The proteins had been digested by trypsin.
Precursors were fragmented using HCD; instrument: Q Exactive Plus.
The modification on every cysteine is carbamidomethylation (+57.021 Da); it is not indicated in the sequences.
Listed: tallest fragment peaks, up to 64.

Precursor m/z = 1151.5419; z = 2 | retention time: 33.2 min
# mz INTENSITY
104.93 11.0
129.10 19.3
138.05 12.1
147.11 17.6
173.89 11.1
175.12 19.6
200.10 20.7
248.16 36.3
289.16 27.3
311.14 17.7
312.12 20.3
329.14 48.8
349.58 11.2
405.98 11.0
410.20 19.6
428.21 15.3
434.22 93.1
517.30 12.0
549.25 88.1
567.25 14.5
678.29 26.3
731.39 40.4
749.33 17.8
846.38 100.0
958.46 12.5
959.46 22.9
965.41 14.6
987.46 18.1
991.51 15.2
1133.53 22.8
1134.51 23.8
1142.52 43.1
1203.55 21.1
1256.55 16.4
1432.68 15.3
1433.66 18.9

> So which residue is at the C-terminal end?
Lysine, written K.

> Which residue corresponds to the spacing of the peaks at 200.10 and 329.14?
The interval measures 129.04 and matches glutamate (E), residue mass 129.04.

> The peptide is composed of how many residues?
Length: 21 residues.

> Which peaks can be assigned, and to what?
{"129.10": "y1-H2O", "147.11": "y1", "200.10": "b2", "248.16": "y2", "311.14": "b3-H2O", "312.12": "b3-NH3", "329.14": "b3", "410.20": "b4-H2O", "428.21": "b4", "434.22": "y4", "549.25": "y5", "678.29": "y6", "749.33": "y7", "846.38": "y8", "959.46": "y9", "987.46": "y18 2+", "1142.52": "p-H2O 2+", "1203.55": "y11", "1432.68": "y13"}

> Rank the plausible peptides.
* QAEVANQETKEDLPAEN[Deamidated]GETK (99%)

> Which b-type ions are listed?
b2, b3 and b4.

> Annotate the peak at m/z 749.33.
Assignment for m/z 749.33: y7, i.e. the last 7 residues (AENGETK), charge 1+.

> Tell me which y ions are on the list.
y1, y2, y4, y5, y6, y7, y8, y9, y11, y13 and y18.

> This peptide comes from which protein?
Non-histone chromosomal protein HMG-14 (HMGN1, P05114), residues 62 to 82.